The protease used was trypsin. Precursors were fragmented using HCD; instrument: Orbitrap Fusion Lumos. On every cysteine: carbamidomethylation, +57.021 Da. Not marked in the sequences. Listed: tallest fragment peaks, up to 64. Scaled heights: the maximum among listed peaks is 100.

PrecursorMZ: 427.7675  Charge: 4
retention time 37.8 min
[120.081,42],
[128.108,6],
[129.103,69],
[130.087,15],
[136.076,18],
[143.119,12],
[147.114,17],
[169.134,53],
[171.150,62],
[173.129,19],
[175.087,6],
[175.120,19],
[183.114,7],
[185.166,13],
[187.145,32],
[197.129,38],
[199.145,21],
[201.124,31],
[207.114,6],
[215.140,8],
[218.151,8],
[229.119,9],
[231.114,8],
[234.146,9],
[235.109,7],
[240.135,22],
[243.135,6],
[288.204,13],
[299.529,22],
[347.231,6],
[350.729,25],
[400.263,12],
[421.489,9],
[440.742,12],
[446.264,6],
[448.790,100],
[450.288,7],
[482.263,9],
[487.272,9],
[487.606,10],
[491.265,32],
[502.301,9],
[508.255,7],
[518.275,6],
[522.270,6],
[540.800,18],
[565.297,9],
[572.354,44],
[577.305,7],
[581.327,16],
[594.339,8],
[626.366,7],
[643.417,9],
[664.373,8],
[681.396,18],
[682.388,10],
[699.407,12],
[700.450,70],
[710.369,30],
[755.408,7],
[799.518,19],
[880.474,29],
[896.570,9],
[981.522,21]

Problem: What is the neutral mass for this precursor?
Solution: By the relation M = (m/z − 1.00728) × 4, M is 1707.041 Da.

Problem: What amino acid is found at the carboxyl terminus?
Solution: Arginine, symbol R.

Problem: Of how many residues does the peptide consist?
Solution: A total of 15 residues.

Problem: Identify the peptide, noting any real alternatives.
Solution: QKIEVTIPVKGNIIR
Match confidence: 99%

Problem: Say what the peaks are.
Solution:
175.12 y1
240.14 b2-NH3
288.20 y2
299.53 y8+++
350.73 y6++
400.26 y7++
448.79 y8++
482.26 b4-NH3
572.35 y5
581.33 b5-NH3
681.40 b6-H2O
699.41 b6
700.45 y6
799.52 y7
896.57 y8
Probable second peptide in the scan: VVVTGIEMFRK [z=3] - y1 147.11, b2 199.15, y3 450.29, y5 710.37, y7 880.47, y8 981.52